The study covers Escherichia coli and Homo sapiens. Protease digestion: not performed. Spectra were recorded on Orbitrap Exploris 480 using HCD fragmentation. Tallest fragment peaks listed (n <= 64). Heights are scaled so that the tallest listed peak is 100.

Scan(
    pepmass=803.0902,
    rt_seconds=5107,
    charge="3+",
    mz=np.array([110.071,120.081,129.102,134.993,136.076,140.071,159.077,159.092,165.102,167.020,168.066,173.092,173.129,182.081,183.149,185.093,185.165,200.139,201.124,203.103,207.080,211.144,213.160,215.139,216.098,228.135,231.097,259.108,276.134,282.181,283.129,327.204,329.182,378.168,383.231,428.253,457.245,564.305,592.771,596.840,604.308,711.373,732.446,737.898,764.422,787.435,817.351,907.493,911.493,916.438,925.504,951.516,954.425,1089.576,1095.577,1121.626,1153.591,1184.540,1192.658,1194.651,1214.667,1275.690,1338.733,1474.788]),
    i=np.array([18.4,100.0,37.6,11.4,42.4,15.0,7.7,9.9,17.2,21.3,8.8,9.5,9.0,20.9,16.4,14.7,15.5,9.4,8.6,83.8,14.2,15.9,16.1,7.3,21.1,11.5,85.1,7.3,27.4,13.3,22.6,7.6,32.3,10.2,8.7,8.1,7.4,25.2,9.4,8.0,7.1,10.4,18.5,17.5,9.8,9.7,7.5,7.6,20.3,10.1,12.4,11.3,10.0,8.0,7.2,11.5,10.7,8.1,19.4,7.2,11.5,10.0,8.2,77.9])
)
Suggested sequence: TEFQTNLVPYPRIHFPLATY (very strong)
Chemical formula: C115H167N27O30; Explained intensity: 67%; Backbone bonds with an ion: 10 of 19; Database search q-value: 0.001
Explained peaks: 110.071 = imm. H, 120.081 = imm. F, 136.076 = imm. Y, 173.092 = int AT, 182.081 = y1, 183.149 = int PL-CO, 185.165 = int LV-CO, 200.139 = int NL-CO, 203.103 = a2, 211.144 = int PL, 213.160 = int LV, 216.098 = int TN, 228.135 = int NL, 231.097 = b2, 276.134 = int FQ, 282.181 = int PLA, 283.129 = y2, 327.204 = int NLV, 329.182 = int TNL, 378.168 = b3, 383.231 = int PLAT, 428.253 = int TNLV, 457.245 = int VPYP, 564.305 = y5, 711.373 = y6, 737.898 = y12++, 764.422 = int PYPRIH, 787.435 = y13++, 916.438 = b8-NH3, 951.516 = y16++, 1214.667 = y10, 1474.788 = y12